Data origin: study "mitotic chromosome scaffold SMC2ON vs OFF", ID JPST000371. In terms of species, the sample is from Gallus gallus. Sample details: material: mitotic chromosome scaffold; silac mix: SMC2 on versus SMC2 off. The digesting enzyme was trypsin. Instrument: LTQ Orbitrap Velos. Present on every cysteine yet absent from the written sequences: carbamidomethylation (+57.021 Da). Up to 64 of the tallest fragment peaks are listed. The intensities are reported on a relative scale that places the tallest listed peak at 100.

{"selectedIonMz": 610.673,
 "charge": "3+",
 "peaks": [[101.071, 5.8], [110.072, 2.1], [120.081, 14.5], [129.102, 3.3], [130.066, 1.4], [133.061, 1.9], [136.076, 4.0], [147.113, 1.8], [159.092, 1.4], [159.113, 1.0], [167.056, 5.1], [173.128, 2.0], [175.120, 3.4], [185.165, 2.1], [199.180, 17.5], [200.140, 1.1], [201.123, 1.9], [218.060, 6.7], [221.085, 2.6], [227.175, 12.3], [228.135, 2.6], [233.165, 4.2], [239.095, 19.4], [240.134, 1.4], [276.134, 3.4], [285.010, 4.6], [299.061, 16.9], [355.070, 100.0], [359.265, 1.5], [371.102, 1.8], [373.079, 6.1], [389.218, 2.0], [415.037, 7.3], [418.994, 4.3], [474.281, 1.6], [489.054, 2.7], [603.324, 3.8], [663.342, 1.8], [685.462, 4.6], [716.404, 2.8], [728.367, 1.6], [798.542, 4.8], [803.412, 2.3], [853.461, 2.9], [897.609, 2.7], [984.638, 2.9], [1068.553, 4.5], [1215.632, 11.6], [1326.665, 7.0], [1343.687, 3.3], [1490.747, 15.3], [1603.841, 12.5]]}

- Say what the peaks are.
  - 101.071: immonium Q
- 110.072: immonium H
- 120.081: immonium F
- 159.092: immonium W
- 175.120: y(1)
- 199.180: a(2)
- 227.175: b(2)
- 389.218: LFQ internal
- 474.281: y(3)
- 603.324: y(4)
- 663.342: y(10)-H2O^2
- 716.404: y(5)
- 853.461: y(6)
- 1068.553: y(8)
- 1215.632: y(9)
- 1326.665: y(10)-NH3
- 1343.687: y(10)
- 1490.747: y(11)
- 1603.841: y(12)

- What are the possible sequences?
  {"LLLFQFSQHLELWR": "near certain"}